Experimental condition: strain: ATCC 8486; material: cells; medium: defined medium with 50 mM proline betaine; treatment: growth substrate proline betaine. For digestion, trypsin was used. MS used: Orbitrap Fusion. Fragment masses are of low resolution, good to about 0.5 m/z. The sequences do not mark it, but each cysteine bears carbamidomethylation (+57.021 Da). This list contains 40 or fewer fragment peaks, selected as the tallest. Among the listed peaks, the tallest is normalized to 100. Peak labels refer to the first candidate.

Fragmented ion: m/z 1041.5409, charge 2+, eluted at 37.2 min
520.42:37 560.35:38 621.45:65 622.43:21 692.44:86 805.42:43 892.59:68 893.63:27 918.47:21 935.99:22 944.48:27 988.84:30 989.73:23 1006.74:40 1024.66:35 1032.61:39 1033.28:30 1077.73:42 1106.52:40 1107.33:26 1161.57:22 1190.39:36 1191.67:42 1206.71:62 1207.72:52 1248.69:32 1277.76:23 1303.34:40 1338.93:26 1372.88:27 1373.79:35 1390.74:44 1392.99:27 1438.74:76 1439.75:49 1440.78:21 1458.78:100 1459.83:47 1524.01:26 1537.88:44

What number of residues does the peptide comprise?
Peptide length = 19 residues.

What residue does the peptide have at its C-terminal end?
Arginine [R].

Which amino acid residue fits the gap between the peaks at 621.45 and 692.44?
The gap equals 70.99 and corresponds to alanine (A), which has a residue mass of 71.04.

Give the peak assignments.
692.44 = y6; 1438.74 = y13; 892.59 = y8; 621.45 = y5; 1206.71 = y11; 1207.72 = y11 isotope; 1439.75 = y13 isotope; 1537.88 = y14; 1390.74 = b13; 805.42 = y7; 1077.73 = y10; 1032.61 = precursor-18(2+); 520.42 = y4; 1373.79 = b13-17; 893.63 = y8 isotope; 1372.88 = b13-18; 1277.76 = b12; 622.43 = y5 isotope

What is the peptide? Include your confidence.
{"LVANFVTMENASLATTLMR": "99%"}

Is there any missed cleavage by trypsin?
No missed cleavages.

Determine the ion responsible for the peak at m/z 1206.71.
m/z 1206.71, ion y11, the last 11 residues (ENASLATTLMR), charge 1+.

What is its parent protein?
Precorrin-6Y C5,15-methyltransferase (Decarboxylating) subunit CbiT (cbiT, A0ABT5USV8), residues 135 to 153 (shared; other genes: 1).